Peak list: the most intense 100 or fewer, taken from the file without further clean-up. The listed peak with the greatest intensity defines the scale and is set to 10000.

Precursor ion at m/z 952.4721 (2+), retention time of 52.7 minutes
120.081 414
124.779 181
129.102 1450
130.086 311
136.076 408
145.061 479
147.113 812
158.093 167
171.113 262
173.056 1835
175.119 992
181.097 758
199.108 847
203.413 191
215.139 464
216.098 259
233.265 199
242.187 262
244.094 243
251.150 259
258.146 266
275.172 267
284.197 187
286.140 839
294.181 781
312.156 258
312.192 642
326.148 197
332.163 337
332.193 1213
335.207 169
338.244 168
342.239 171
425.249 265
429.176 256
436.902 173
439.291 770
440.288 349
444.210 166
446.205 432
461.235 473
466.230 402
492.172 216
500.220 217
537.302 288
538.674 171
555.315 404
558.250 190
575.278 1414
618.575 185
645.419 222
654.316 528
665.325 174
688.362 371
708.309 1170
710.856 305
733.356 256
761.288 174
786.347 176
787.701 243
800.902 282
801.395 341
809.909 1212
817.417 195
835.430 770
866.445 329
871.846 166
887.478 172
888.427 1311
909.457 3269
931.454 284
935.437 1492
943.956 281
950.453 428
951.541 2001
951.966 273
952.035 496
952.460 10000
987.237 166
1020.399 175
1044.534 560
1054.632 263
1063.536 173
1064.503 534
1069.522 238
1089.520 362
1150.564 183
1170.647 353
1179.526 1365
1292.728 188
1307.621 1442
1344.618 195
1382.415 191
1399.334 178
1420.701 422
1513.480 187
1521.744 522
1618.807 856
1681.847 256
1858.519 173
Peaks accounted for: [(147.113, "y1 +K"), (275.172, "y2 +Q"), (332.193, "y3 +G"), (461.235, "y4 +E"), (575.278, "y5 +N"), (688.362, "y6 +I"), (835.430, "y7 +F"), (950.453, "y8 +D"), (1064.503, "y9 +N"), (1179.526, "y10 +D"), (1307.621, "y11 +K"), (654.316, "y11²⁺"), (1420.701, "y12 +L"), (710.856, "y12²⁺"), (1521.744, "y13 +T"), (1618.807, "y14 +P"), (809.909, "y14²⁺"), (866.445, "y15²⁺ +L"), (173.056, "b1 +[Carbamyl]-E"), (286.140, "b2 +L"), (1069.522, "b9"), (129.102, "y1-H2O"), (130.086, "y1-NH3"), (444.210, "y4-NH3"), (558.250, "y5-NH3"), (817.417, "y7-H2O"), (800.902, "y14-H2O²⁺"), (801.395, "y14-NH3²⁺"), (466.230, "b4-H2O"), (145.061, "a1"), (258.146, "a2"), (943.956, "precursor-NH3²⁺"), (171.113, "int PT-CO"), (181.097, "int PT-H2O"), (199.108, "int PT"), (215.139, "int TL"), (216.098, "int NE-CO"), (242.187, "int LK"), (244.094, "int NE"), (294.181, "int LPT-H2O"), (312.192, "int LPT"), (429.176, "int NEGQ"), (440.288, "int PTLK"), (492.172, "int DNDF"), (555.315, "int PTLKD"), (120.081, "immonium F")]
Proposed peptides:
- [Carbamyl]-ELPTLKDNDFINEGQK - 99%
Mods: carbamylation on the N-terminus; Molecular formula: C82H130N22O30; Calculated monoisotopic mass: 1902.9323 Da; Cleavages seen: 15 of 15; Species: Homo sapiens; Stretches of unproven order: none

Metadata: The sample material stems from Homo sapiens. Sample details: clinical group: histologically normal; time: adult; material: natural killer cells; extract: basic reversed-phase peptide fractionation; method: basic reversed-phase fractionation, LTQ Orbitrap Elite; fraction: 27. The digestion used trypsin. Fragmentation technique: HCD.